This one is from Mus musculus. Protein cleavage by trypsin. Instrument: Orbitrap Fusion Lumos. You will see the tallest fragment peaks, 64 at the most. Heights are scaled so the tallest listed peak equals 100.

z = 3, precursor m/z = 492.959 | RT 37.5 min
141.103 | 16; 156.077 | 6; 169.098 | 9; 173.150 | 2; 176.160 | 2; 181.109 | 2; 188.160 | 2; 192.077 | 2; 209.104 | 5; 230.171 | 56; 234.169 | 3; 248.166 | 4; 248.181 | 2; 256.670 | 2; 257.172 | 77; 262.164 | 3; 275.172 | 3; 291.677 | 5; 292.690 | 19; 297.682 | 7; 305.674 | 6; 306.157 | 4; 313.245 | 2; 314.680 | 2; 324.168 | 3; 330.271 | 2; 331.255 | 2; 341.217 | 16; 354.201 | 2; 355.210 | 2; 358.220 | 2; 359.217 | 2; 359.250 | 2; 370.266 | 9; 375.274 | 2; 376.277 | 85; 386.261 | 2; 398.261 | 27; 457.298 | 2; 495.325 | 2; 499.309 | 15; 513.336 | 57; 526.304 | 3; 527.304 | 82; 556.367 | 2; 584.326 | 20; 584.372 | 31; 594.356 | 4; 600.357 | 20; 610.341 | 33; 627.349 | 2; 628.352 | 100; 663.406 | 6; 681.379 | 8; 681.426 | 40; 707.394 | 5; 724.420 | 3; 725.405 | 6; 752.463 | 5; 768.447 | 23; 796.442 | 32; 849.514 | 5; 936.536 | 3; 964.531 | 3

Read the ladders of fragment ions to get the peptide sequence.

Precursor m/z = 492.959, charge = 3+, neutral mass = 1475.855 Da.

y ladder (C-terminus first), start = water + proton (19.018):
y1 376.277: +357.259 = K(+229.16)
y2 513.336: +137.059 = H
y3 584.372: +71.036 = A
y4 681.426: +97.054 = P
y5 752.463: +71.037 = A
y6 849.514: +97.051 = P
What remains between the final y ion and the whole peptide (MH+)? 627.35 = an unassigned stretch

b series | from N-terminus | start H+ (1.007):
b2 398.261: +397.254 = a gap (could be A + P, after taking off the terminal +229.16, in either order)
b3 527.304: +129.043 = E
b4 628.352: +101.048 = T
b5 725.405: +97.053 = P
b6 796.442: +71.037 = A
b8 964.531: +168.089 = a gap (could be A + P, in either order)
Last b ion to MH+ minus water: 494.32 = a gap (could be H + K(+229.16), in either order)

From these steps alone: [397.254]ETPAPAHK[+229.1629].

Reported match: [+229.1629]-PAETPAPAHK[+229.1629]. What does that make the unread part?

- [+229.1629]-PA: calculated 397.253, observed 397.254
The whole peptide comes to 1475.850 Da, against 1475.855 measured.

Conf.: 99%
Peak labels: 376.28 [y1]; 513.34 [y2]; 257.17 [y2(2+)]; 584.37 [y3]; 292.69 [y3(2+)]; 681.43 [y4]; 341.22 [y4(2+)]; 752.46 [y5]; 849.51 [y6]; 398.26 [b2]; 527.30 [b3]; 628.35 [b4]; 725.41 [b5]; 796.44 [b6]; 964.53 [b8]; 359.25 [y1-17]; 495.33 [y2-18]; 610.34 [b4-18]; 707.39 [b5-18]; 370.27 [a2]; 499.31 [a3]; 600.36 [a4]; 768.45 [a6]; 936.54 [a8]; 141.10 [int PA-28]; 169.10 [int PA]; 181.11 [int AH-28]; 209.10 [int AH]; 306.16 [int PAH]; 230.17 [whole tag]